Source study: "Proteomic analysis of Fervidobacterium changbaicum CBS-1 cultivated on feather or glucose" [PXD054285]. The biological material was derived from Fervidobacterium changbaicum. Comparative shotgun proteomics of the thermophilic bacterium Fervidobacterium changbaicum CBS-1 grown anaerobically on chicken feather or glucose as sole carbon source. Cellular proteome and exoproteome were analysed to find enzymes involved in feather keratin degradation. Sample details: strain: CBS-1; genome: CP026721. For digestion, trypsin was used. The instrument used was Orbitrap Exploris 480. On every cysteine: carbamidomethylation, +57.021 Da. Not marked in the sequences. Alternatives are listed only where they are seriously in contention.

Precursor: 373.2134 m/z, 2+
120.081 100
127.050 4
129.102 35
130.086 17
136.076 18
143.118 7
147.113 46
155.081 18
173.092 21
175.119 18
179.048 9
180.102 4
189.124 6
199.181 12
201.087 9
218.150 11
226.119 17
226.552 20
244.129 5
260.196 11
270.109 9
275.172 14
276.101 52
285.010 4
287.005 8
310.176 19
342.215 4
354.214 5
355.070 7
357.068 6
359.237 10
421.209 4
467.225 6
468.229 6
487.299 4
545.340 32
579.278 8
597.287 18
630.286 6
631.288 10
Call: AESVALR, probability 80%; or something unlisted, probability 20%
Identified fragments: {"175.119": "y1+", "359.237": "y3+", "545.340": "y5+", "201.087": "b2+", "342.215": "y3-NH3+", "270.109": "b3-H2O+", "173.092": "a2+"}